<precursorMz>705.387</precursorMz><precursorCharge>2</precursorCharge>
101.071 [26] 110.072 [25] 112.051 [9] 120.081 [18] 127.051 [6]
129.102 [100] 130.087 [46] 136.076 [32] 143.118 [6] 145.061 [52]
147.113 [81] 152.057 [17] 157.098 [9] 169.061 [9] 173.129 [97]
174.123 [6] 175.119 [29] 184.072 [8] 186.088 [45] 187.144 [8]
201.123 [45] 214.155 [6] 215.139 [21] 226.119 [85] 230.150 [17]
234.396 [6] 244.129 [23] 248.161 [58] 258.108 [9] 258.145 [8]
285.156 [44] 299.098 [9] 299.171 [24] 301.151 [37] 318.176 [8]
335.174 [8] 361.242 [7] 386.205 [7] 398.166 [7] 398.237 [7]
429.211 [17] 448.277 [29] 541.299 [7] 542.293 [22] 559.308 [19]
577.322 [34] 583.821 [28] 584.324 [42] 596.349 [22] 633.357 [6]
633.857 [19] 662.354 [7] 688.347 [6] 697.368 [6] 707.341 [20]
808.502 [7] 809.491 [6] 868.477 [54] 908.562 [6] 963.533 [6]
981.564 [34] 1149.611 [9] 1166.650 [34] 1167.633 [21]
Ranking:
* (+43.01)-TVGQLYKESLTK, 99%
Theoretical neutral mass: 1408.7562 Da; Bond coverage: 10 of 11; Protein match: Myosin-10 (MYH10, P35580); Protein positions: 652-663; Observed mass: 1408.759 Da; Order taken from the database: Y6-K7
Peak assignments: 129.10 is y1-H2O | 173.13 is internal-SL-CO | 226.12 is b2-H2O | 147.11 is y1 | 248.16 is y2 | 868.48 is y7 | 145.06 is b1 | 130.09 is y1-NH3 | 186.09 is internal-GQ | 201.12 is internal-SL | 285.16 is internal-VGQ | 301.15 is b3 | 577.32 is y5 | 1166.65 is y10 | 981.56 is y8 | 136.08 is imm(Y) | 448.28 is y4 | 583.82 is y10 2+ | 101.07 is imm(Q) | 299.17 is internal-GQL | 244.13 is b2 | 542.29 is b5 | 215.14 is internal-LT | 559.31 is y5-H2O | 429.21 is b4 | 230.15 is y2-H2O | 157.10 is internal-VG | 1149.61 is y10-NH3 | 258.15 is internal-KE | 187.14 is internal-LT-CO | 361.24 is y3 | 398.24 is internal-VGQL | 633.36 is y11 2+

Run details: The origin of the sample is Homo sapiens. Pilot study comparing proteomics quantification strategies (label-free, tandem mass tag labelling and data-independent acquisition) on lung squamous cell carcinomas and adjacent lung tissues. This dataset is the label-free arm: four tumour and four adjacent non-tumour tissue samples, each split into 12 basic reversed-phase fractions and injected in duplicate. Sample details: material: lung tissue; clinical group: adjacent non-tumor lung; method: label-free LC-MS/MS, Q Exactive, basic reversed-phase fractionation; fraction: bRPLC fraction 04. Proteolysis: trypsin. For these spectra the fragmentation method was HCD.